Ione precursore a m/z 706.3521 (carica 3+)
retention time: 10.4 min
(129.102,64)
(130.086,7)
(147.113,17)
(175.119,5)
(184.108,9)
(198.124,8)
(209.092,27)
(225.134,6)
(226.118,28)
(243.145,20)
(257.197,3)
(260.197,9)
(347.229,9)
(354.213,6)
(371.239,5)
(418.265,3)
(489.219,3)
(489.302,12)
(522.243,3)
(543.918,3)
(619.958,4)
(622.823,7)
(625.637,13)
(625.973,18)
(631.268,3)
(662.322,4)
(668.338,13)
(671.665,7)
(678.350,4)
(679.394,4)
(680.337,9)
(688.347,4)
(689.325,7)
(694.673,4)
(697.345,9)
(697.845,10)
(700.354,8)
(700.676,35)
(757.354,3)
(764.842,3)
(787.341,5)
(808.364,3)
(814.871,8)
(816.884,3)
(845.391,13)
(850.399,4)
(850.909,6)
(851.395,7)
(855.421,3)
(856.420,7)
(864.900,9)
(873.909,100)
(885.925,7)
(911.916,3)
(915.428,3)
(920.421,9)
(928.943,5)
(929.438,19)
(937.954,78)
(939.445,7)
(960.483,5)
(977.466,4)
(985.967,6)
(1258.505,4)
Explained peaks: y1-H2O 129.102, y1-NH3 130.086, y1 147.113, b2-H2O 225.134, b2-NH3 226.118, b2 243.145, internal KK 257.197, y2 260.197, y3 347.229, b3-NH3 354.213, b3 371.239, y4 418.265, y5 489.302, y11²⁺ 622.823, y18³⁺ 625.637, y18³⁺ M+1 625.973, y19³⁺ 668.338, y12²⁺ 680.337, parent-H2O³⁺ 700.354, parent-NH3³⁺ 700.676, b14²⁺ 757.354, y15-NH3²⁺ 808.364, b15²⁺ 814.871, y15²⁺ 816.884, y16²⁺ 845.391, b16²⁺ 850.399, y17-H2O²⁺ 864.900, y17²⁺ 873.909, b17²⁺ 885.925, b18-H2O²⁺ 920.421, y18-H2O²⁺ 928.943, b18²⁺ 929.438, y18²⁺ 937.954, y9 960.483, b19-NH3²⁺ 977.466, b19²⁺ 985.967
Assignment: NKKGGGSEDRQPMQDAASLK [high]
Mods: none
Formula: C85H145N29O32S
Monoisotopic mass: 2116.0331 Da
Share of listed intensity explained: 77%
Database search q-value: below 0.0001
Precursor neutral mass: 2116.034 Da

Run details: The biological source of the sample is Akkermansia muciniphila ATCC BAA-835. The sample: strain: MucT (ATCC BAA-835); material: cells; medium: basal medium; treatment: vehicle control; time: 21 h. Enzyme used for proteolysis: trypsin. These are HCD spectra acquired on Orbitrap Exploris 480.